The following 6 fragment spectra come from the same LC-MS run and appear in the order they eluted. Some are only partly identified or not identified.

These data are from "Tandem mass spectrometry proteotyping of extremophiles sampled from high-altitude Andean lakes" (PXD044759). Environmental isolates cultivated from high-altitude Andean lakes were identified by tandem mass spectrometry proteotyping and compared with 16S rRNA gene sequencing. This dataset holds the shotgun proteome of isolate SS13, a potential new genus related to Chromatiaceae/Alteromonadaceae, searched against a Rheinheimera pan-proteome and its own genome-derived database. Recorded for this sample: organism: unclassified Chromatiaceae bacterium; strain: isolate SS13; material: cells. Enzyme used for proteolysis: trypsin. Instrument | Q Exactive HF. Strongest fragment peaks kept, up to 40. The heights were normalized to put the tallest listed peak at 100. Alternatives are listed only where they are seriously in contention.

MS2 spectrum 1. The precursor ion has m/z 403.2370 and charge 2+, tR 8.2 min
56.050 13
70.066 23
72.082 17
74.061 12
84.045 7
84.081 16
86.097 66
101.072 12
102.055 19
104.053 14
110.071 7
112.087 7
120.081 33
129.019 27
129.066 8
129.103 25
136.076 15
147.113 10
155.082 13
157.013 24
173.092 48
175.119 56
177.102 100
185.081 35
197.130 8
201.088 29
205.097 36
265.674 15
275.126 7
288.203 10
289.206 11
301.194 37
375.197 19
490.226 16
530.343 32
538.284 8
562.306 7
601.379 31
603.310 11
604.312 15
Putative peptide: unidentified

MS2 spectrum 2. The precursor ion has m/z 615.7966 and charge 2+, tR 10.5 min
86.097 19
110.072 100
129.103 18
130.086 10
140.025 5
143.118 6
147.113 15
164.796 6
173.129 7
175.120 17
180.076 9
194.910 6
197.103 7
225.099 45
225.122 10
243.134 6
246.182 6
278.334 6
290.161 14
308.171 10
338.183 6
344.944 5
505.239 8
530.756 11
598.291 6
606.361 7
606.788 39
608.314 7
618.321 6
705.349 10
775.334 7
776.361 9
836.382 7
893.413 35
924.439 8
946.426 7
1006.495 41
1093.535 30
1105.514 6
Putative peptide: HSLGMSLSGGER
Reliability: very likely
Fragment ions: 86.097 imm(L/I); 110.072 imm(H); 175.120 y1; 197.103 a2; 225.099 b2; 338.183 b3; 505.239 y5; 606.788 p-18^2; 618.321 y6; 705.349 y7; 836.382 y8; 893.413 y9; 1006.495 y10; 1093.535 y11

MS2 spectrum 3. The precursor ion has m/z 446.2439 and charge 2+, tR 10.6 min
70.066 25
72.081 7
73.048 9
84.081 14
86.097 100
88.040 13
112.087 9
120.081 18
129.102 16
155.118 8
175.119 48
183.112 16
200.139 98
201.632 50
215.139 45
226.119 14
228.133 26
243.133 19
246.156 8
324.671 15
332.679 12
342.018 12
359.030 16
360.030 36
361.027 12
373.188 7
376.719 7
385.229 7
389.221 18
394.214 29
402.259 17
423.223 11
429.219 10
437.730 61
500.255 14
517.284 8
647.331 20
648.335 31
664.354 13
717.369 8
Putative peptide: NLFDARR
Reliability: very likely
Fragment ions: 86.097 imm(L/I); 88.040 imm(D); 112.087 imm(R-17); 120.081 imm(F); 175.119 y1; 200.139 a2; 228.133 b2; 332.679 y5^2; 385.229 y3-17; 389.221 y6^2; 402.259 y3; 437.730 p-17^2; 500.255 y4-17; 517.284 y4; 647.331 y5-17; 664.354 y5; 717.369 b6

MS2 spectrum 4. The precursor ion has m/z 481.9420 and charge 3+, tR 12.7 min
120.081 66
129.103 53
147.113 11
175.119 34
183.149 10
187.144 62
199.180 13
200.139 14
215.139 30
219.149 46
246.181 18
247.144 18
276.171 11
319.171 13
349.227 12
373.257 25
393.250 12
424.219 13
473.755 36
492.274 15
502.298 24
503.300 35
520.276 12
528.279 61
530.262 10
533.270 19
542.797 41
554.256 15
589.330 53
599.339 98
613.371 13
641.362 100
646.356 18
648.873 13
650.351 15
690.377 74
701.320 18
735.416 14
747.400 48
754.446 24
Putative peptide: none found

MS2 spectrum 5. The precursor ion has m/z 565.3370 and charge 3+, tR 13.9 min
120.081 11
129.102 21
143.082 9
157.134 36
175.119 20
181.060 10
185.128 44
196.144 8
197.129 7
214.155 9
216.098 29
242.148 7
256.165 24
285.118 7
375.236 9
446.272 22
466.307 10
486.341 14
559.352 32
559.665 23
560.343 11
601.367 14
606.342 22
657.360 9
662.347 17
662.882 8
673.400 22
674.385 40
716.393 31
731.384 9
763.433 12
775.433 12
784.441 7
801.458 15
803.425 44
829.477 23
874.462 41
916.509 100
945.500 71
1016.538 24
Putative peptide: not identified

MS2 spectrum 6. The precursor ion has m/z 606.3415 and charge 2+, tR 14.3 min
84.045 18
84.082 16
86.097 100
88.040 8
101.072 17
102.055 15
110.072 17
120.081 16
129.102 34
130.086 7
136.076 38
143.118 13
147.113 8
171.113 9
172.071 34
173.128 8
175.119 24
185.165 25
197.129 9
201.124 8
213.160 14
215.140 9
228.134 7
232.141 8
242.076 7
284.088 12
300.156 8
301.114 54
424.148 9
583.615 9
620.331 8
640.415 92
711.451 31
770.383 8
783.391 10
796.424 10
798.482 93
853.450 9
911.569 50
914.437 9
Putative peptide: NGELSAPVVIGR
Reliability: near certain
Fragment ions: 84.045 imm(E-18); 86.097 imm(L/I); 102.055 imm(E); 143.118 int(IG-28); 171.113 int(IG); 172.071 b2; 173.128 int(LS-28); 175.119 y1; 185.165 int(VI-28); 197.129 int(PV); 201.124 int(LS); 213.160 int(VI); 232.141 y2; 284.088 b3-17; 300.156 int(GEL); 301.114 b3; 640.415 y6; 711.451 y7; 798.482 y8; 911.569 y9